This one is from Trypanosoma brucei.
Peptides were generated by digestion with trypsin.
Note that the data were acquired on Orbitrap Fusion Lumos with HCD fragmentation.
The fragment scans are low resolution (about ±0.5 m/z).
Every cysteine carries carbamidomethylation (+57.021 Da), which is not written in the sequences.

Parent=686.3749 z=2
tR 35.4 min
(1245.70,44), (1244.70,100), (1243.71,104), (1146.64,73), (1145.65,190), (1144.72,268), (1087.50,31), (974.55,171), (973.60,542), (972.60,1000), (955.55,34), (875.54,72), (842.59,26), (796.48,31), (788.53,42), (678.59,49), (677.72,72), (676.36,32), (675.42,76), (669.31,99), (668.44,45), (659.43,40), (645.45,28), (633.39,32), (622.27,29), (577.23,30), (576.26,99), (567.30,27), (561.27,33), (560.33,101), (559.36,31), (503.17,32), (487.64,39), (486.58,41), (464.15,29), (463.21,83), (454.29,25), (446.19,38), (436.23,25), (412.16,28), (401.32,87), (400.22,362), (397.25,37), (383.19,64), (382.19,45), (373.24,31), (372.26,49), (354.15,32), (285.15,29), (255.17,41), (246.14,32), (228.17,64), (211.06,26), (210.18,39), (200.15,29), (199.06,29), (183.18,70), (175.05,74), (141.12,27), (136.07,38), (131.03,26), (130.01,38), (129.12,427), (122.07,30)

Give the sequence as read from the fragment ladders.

The neutral mass is 1370.735 Da for the 2+ precursor at m/z 686.3749.

We read the y series from the C-terminus, starting from water plus a proton (19.018):
y1 175.05: +156.03 = R
y3 463.21: +288.16 = possibly C(+57.02) + K/Q (order not shown)
y4 576.26: +113.05 = L/I
y5 675.42: +99.16 = V
y6 788.53: +113.11 = L/I
y7 875.54: +87.01 = S
y8 972.60: +97.06 = P
y9 1087.50: +114.90 = D
y10 1144.72: +57.22 = G
y11 1243.71: +98.99 = V
Spacing between the final y ion and MH+: 128.03 = K/Q

b ladder, starting at 1.007 for a proton, read from the N-terminus:
b2 228.17: +227.16 = possibly A + R, or K/Q + V, or L/I + N (order not shown)
b4 400.22: +172.05 = possibly A + T, or D + G (order not shown)
b? 796.48: +396.26 = a stretch that the mass alone does not identify

These singly charged ions give only part of the sequence: (K/Q)VGDPSLVL[gap 288.16]R. I and L are not distinguished.

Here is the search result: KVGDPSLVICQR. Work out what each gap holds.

C(cam)Q weighs 288.089, for the gap of 288.16.
Total: 1370.734 Da calculated, 1370.735 Da from the precursor.

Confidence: confident, 99%
Annotated peaks: 175.05 [y1] | 463.21 [y3] | 576.26 [y4] | 675.42 [y5] | 788.53 [y6] | 875.54 [y7] | 972.60 [y8] | 1087.50 [y9] | 1144.72 [y10] | 1243.71 [y11] | 228.17 [b2] | 400.22 [b4] | 796.48 [b8] | 446.19 [y3-NH3] | 559.36 [y4-NH3] | 955.55 [y8-NH3] | 210.18 [b2-H2O] | 382.19 [b4-H2O] | 383.19 [b4-NH3] | 567.30 [b6-NH3] | 200.15 [a2] | 372.26 [a4] | 401.32 [b4 M+1] | 464.15 [y3 M+1] | 577.23 [y4 M+1] | 676.36 [y5 M+1] | 973.60 [y8 M+1] | 1145.65 [y10 M+1] | 1244.70 [y11 M+1]